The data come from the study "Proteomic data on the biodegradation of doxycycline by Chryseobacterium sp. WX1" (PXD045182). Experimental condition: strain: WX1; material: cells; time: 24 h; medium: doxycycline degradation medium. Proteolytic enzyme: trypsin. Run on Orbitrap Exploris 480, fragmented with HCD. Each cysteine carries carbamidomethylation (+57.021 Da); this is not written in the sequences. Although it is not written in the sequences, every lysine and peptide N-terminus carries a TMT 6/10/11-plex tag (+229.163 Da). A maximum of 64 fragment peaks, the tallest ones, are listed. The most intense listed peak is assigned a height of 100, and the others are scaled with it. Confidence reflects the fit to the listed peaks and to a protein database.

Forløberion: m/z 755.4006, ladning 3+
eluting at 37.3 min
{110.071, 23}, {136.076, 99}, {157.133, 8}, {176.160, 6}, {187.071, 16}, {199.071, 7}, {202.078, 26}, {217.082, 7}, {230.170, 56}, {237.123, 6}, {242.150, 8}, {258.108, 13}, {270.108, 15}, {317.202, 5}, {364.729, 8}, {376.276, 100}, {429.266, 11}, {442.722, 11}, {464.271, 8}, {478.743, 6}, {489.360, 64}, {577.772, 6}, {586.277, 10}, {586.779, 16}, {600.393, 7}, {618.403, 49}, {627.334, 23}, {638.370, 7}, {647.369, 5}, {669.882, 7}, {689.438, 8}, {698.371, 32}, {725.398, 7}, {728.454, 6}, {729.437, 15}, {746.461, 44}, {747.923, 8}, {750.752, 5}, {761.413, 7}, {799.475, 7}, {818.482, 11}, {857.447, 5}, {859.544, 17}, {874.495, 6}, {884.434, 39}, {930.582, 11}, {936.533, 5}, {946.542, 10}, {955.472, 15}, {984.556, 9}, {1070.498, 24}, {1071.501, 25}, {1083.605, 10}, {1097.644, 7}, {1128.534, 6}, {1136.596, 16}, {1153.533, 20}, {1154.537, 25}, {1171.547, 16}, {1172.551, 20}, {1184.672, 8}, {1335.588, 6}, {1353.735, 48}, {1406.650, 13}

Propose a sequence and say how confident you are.
SFYAGEADTYAIQELK, 0.99

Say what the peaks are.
[(376.276, "y1"), (136.076, "immonium Y"), (489.360, "y2"), (230.170, "tag ion"), (618.403, "y3"), (746.461, "y4"), (884.434, "b6"), (698.371, "b4"), (1071.501, "b8 isotope"), (1154.537, "b9-H2O isotope"), (1070.498, "b8"), (627.334, "b3"), (1172.551, "b9 isotope"), (1153.533, "b9-H2O"), (859.544, "y5"), (187.071, "int(GE)"), (1171.547, "b9"), (729.437, "y4-NH3"), (955.472, "b7"), (258.108, "int(QE)"), (930.582, "y6"), (242.150, "int(IQ)"), (464.271, "b2"), (364.729, "y4-H2O++"), (600.393, "y3-H2O"), (199.071, "int(DT-H2O)"), (217.082, "int(DT)"), (728.454, "y4-H2O"), (317.202, "b1")]